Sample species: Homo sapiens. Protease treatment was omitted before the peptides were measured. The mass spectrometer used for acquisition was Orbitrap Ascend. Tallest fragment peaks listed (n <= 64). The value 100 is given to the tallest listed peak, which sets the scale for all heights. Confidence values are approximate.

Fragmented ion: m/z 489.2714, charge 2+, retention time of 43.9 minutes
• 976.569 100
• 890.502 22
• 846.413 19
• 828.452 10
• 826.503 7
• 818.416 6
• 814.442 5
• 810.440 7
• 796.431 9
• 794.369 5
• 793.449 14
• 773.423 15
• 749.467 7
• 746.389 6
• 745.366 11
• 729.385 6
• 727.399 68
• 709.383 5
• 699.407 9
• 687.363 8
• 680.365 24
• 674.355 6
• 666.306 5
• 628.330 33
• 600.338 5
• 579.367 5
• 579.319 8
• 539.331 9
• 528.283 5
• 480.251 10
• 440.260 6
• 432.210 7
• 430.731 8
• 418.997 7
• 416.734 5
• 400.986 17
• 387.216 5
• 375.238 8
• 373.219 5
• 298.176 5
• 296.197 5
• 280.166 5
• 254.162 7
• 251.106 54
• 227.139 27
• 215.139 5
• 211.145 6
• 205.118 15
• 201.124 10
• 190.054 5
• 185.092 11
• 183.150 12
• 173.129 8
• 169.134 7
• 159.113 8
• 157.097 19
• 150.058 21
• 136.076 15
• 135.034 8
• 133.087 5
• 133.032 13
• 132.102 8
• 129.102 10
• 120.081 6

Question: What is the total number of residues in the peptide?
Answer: Number of residues: 9.

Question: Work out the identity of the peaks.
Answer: y_2 +SV = 205.12 | y_5 +KM(+15.99)V = 579.32 | y_6 +T = 680.37 | y_7 +I = 793.45 | y_8 +P = 890.50 | b_2 +SP = 185.09 | b_3 +I = 298.18 | b_6 +TKM(+15.99) = 674.36 | b_7 +V = 773.42 | b_7++ = 387.22 | b_8++ +S = 430.73 | y_8-CH4SO = 826.50 | b_3-H2O = 280.17 | a_2 = 157.10

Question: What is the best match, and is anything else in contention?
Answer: SPITKM(+15.99)VSV (0.99)

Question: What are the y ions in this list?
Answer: y2, y5, y6, y7 and y8.

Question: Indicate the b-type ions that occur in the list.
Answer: b2, b3, b6, b7 and b8.

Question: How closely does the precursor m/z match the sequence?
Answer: m/z calculated: 489.2704. Resulting error: +2.0 ppm.